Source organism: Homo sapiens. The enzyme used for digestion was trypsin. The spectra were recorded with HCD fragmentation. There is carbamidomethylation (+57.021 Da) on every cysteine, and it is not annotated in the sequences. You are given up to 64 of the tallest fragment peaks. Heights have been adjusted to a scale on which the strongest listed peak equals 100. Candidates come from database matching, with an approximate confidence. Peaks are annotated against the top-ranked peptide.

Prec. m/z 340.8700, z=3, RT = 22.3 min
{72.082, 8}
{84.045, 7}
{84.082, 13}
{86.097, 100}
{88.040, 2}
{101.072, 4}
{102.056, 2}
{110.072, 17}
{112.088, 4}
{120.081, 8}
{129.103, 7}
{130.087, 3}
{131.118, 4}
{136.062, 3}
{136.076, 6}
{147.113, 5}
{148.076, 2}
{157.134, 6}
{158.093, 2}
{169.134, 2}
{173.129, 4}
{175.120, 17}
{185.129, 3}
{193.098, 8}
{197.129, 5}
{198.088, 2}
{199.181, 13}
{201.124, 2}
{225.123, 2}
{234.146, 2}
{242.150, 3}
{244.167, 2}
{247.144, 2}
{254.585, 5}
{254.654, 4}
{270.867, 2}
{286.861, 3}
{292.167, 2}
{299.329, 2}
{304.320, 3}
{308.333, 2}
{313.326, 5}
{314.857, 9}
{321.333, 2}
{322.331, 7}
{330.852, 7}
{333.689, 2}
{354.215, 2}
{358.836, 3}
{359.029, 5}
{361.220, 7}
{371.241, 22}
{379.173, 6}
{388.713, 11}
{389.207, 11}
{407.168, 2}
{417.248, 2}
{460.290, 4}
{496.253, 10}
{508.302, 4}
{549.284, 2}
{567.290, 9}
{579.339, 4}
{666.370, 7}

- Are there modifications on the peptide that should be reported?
  No, none to report.

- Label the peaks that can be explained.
  imm L/I	86.097
y3	371.241
y1	175.120
imm H	110.072
a2	199.181
y7-NH3++	389.207
y7-H2O++	388.713
imm V	72.082
y6	666.370
imm Q-NH3	84.045
int PV	197.129
imm Q	101.072
y4++	254.654
y4	508.302
y5	579.339
imm R-NH3	112.088
int LQ	242.150
y6++	333.689
y1-NH3	158.093
int PV-CO	169.134
y3-NH3	354.215

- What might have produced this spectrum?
  LLQSAHPVR
Est. probability: 0.99